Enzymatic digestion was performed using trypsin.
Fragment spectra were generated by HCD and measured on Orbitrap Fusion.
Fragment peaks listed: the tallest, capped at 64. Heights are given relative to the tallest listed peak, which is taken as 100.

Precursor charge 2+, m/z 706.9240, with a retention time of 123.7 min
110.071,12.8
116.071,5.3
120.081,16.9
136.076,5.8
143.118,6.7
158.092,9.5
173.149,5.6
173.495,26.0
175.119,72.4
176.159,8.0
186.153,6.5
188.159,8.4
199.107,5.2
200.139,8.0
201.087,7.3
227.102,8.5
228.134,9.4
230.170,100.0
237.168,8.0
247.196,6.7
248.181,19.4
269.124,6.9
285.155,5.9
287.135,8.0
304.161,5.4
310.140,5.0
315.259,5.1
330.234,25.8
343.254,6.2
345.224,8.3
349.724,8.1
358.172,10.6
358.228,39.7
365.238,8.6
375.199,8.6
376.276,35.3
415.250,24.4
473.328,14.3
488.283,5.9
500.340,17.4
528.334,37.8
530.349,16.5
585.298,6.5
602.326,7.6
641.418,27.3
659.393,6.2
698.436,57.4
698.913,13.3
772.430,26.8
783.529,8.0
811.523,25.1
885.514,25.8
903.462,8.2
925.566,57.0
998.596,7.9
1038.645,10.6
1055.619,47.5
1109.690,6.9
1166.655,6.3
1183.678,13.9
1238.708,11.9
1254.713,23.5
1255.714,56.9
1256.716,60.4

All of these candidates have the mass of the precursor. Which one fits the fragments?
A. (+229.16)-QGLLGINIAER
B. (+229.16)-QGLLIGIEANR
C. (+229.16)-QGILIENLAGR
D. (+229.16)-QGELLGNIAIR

(+229.16)-QGLLGINIAER, labeled A. Matched b and y ions: 18 for A, 12 for B, 10 for C and 6 for D.

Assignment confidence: confident
Marked peaks:
  175.119 y(1)
  304.161 y(2)
  375.199 y(3)
  488.283 y(4)
  602.326 y(5)
  772.430 y(7)
  885.514 y(8)
  998.596 y(9)
  1055.619 y(10)
  358.228 b(1)
  415.250 b(2)
  528.334 b(3)
  641.418 b(4)
  698.436 b(5)
  811.523 b(6)
  925.566 b(7)
  1038.645 b(8)
  1109.690 b(9)
  158.092 y(1)-NH3
  287.135 y(2)-NH3
  358.172 y(3)-NH3
  585.298 y(5)-NH3
  330.234 a(1)
  500.340 a(3)
  783.529 a(6)
  200.139 internal-IN-CO
  201.087 internal-AE
  228.134 internal-IN
  285.155 internal-GIN
  230.170 tag ion